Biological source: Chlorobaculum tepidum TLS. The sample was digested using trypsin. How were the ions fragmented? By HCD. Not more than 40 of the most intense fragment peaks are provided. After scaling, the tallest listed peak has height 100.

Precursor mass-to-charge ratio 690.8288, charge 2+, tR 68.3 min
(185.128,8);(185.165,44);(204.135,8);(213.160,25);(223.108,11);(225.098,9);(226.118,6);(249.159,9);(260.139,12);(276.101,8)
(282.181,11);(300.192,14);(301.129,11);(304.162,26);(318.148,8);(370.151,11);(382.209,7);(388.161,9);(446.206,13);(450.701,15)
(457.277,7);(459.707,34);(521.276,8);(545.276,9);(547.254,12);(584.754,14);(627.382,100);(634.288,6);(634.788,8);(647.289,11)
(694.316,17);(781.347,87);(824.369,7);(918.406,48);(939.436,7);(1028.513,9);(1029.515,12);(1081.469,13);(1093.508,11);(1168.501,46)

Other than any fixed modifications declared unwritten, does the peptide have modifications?
Modifications to report: none.

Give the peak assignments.
y2 (304.16), y5 (694.32), y6 (781.35), y7 (918.41), y7(2+) (459.71), y8 (1081.47), y9 (1168.50), y9(2+) (584.75), y10(2+) (634.29), b2 (213.16), b3 (300.19), y7-18(2+) (450.70), b3-18 (282.18), a2 (185.17), int. HS (225.10), int. YH (301.13), int. SYH-18 (370.15), int. SYH (388.16), y10(2+) M+1 (634.79)

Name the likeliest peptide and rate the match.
{"LVSYHSFNEER": 0.99}